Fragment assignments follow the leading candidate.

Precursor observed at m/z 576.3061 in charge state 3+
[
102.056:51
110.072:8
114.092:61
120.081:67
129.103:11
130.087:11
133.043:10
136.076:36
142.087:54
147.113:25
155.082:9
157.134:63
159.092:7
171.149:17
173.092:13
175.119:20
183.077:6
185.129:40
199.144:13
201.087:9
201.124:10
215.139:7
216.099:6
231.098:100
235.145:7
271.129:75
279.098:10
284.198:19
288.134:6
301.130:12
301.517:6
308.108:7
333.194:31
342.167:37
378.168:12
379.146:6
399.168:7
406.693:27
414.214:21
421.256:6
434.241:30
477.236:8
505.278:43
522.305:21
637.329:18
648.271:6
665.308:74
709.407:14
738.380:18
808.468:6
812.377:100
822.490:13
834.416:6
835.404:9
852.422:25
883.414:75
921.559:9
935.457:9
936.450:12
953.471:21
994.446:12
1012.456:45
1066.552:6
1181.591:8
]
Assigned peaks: 175.119 -> y1 +R, 421.256 -> y3 +FV, 522.305 -> y4 +T, 637.329 -> y5 +D, 738.380 -> y6 +T, 852.422 -> y7 +N, 953.471 -> y8 +T, 477.236 -> y8^2+, 1066.552 -> y9 +I, 1181.591 -> y10 +D, 185.129 -> b2 +AI, 284.198 -> b3 +V, 505.278 -> y4-NH3, 834.416 -> y7-H2O, 935.457 -> y8-H2O, 936.450 -> y8-NH3, 157.134 -> a2, 378.168 -> int(VYD), 120.081 -> imm. F, 136.076 -> imm. Y
Peptide: AIVVYDITNTDTFVR, probability 0.99
Modified residues: none | Elemental formula: C78H123N19O25 | Theoretical neutral mass: 1725.8938 Da | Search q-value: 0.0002 | Source protein: Ras-related protein Rab-5C (RAB5C, Q98932) | Neutral mass: 1725.896 Da | Peptide ends: one end was not made by the enzyme

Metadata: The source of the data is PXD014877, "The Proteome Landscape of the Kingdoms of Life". Sample details: organism: Gallus gallus; fraction: high-pH fraction 7. Peptides were generated by digestion with trypsin. Acquisition details: instrument Q Exactive, fragmentation HCD.